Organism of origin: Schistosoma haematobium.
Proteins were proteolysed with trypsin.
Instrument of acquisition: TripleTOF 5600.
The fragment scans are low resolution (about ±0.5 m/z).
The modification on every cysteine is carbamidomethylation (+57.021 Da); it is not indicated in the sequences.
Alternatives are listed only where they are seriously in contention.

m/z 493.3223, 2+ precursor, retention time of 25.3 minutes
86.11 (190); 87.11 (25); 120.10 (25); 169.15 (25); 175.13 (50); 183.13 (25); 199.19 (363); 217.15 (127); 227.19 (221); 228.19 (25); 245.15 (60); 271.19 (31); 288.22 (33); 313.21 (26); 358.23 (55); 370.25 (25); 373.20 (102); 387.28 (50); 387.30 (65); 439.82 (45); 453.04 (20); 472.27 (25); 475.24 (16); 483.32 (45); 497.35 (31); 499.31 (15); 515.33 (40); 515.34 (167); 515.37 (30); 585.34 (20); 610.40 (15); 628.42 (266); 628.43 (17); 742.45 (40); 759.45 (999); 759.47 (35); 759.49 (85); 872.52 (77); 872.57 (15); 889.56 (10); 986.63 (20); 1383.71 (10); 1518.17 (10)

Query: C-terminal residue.
R, arginine.

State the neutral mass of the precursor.
984.630 Da, where the mass equals 2 times (m/z − 1.00728).

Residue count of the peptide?
It contains 8 residues.

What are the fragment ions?
y1: 175.13
a2: 199.19
b2: 227.19
y2-NH3: 271.19
y2: 288.22
b3: 358.23
y3-NH3: 370.25
y3: 387.30
y4-H2O: 497.35
y4: 515.34
y5-H2O: 610.40
y5: 628.42
y6-NH3: 742.45
y6: 759.45
y7: 872.52

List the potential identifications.
LIMLQVLR
How sure: confident

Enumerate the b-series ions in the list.
b2 and b3.

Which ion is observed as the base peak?
The signal at m/z 759.45 is annotated y6: the last 6 residues (MLQVLR), charge 1+.